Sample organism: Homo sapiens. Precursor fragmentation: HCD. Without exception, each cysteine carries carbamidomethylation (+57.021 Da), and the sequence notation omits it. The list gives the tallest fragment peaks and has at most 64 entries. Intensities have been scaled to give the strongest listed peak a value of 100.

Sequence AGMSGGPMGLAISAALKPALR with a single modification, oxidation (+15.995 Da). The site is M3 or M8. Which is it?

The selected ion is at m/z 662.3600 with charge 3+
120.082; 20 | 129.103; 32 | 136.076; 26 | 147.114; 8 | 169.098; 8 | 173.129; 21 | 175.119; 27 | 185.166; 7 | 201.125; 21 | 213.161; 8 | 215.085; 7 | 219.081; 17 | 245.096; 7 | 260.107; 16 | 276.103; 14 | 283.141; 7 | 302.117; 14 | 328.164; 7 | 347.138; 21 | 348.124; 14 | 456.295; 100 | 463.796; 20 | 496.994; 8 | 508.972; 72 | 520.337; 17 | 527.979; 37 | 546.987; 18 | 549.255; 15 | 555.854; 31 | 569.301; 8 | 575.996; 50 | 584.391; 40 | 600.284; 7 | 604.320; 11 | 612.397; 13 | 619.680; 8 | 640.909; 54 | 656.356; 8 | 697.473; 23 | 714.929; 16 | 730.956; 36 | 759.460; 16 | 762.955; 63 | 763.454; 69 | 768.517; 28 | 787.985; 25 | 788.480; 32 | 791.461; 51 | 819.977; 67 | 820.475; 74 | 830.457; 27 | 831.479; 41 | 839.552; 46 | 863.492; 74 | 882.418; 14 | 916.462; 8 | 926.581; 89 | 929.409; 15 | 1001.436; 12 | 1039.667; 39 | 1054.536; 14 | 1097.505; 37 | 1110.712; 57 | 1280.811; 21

The modification resides on M8; written in full, AGMSGGPM(ox)GLAISAALKPALR. Placement on M8 fits y(15)++ at 762.955, y(17)++ at 819.977 and y(18)++ at 863.492; placement on M3 does not.

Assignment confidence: near certain, 99%
Fragment assignments: 169.098 internal-PA; 173.129 internal-IS-CO; 175.119 y(1); 201.125 internal-IS; 219.081 internal-MS; 245.096 internal-PM(ox); 260.107 b(3); 276.103 internal-GMS; 302.117 internal-GPM(ox); 347.138 b(4); 456.295 y(4); 463.796 y(9)++; 520.337 y(10)++; 555.854 y(11)++; 575.996 y(18)+++; 584.391 y(5); 612.397 y(12)++; 619.680 y(19)+++; 640.909 y(13)++; 656.356 precursor-H2O+++; 697.473 y(6); 730.956 y(15)-CH4SO++; 759.460 y(16)-CH4SO++; 762.955 y(15)++; 763.454 y(15)++ isotope; 768.517 y(7); 791.461 y(16)++; 819.977 y(17)++; 820.475 y(17)++ isotope; 839.552 y(8); 863.492 y(18)++; 882.418 b(11)-CH4SO; 926.581 y(9); 1039.667 y(10); 1110.712 y(11); 1280.811 y(13)